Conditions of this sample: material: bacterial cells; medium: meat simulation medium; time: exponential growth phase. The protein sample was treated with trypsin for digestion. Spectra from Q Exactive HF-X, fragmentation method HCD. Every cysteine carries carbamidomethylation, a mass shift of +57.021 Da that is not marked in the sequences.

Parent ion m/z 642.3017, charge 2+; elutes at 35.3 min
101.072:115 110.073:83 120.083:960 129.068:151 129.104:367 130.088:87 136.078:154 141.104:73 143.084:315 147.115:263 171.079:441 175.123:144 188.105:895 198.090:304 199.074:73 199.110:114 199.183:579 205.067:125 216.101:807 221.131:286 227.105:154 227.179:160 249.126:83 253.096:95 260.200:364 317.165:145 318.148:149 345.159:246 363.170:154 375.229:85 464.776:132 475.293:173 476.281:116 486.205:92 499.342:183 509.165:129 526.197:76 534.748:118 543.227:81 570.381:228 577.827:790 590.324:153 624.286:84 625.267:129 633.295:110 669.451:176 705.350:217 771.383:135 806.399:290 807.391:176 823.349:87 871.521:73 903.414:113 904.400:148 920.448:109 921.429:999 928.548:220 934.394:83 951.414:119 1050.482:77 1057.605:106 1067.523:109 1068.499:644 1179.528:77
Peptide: NTFN[Deamidated]TDDTNLK
Match confidence: 0.95
Not ruled out: none
Molecular formula: C53H82N14O23
Monoisotopic mass: 1282.5677 Da
Error: +16.4 ppm
Precursor neutral mass: 1282.589 Da
Residues the ladder does not order: N1-T2, T8-N9
Matched peaks:
- y1, 147.115
- y2, 260.200
- y4, 475.293
- y5, 590.324
- y6, 705.350
- y7, 806.399
- y8, 921.429
- y9, 1068.499
- y9^2, 534.748
- b2, 216.101
- b3, 363.170
- y1-H2O, 129.104
- y1-NH3, 130.088
- y8-H2O, 903.414
- y8-NH3, 904.400
- y9-H2O, 1050.482
- b2-H2O, 198.090
- b2-NH3, 199.074
- b3-H2O, 345.159
- a2, 188.105
- precursor-H2O^2, 633.295
- int(TF-CO), 221.131
- int(TF), 249.126
- immonium F, 120.083